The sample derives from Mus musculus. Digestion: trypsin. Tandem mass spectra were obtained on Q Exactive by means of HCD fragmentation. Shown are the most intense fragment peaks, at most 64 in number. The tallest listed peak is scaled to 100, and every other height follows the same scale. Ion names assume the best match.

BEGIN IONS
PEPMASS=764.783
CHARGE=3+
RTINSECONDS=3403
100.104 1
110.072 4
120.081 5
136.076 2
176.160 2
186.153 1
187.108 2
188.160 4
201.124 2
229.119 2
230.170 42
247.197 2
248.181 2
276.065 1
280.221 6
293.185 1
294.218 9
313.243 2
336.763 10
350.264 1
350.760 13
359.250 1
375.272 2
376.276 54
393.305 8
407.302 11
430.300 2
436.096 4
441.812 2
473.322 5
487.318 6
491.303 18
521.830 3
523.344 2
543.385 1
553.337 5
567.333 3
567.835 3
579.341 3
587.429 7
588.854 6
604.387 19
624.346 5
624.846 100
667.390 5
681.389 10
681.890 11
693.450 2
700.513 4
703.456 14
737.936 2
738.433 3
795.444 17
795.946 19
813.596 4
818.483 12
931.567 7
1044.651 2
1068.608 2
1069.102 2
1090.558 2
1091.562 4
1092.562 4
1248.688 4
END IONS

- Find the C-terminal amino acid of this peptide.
  It is lysine (K).

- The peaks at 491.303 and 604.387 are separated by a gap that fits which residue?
  The gap comes to 113.084. The residue that fits is leucine or isoleucine (L/I), residue mass 113.084.

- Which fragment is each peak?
  y1 at 376.276; y2 at 491.303; y3 at 604.387; y4 at 703.456; y5 at 818.483; y6 at 931.567; y7 at 1044.651; b1 at 587.429; b1^2+ at 294.218; b2 at 700.513; b2^2+ at 350.760; b3 at 813.596; b3^2+ at 407.302; b4^2+ at 487.318; b5^2+ at 567.333; b6 at 1248.688; b6^2+ at 624.846; b7^2+ at 681.389; b8^2+ at 737.936; b9^2+ at 795.444; y1-NH3 at 359.250; internal DI-CO at 201.124; internal DI at 229.119; internal C(cam)D at 276.065; internal C(cam)C(cam)D at 436.096; whole tag at 230.170; b5^2+ 13C at 567.835; b7^2+ 13C at 681.890; b8^2+ 13C at 738.433; b9^2+ 13C at 795.946

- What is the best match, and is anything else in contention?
  (tmt)-K(tmt)LIC(cam)C(cam)DILDVLDK(tmt) (0.99)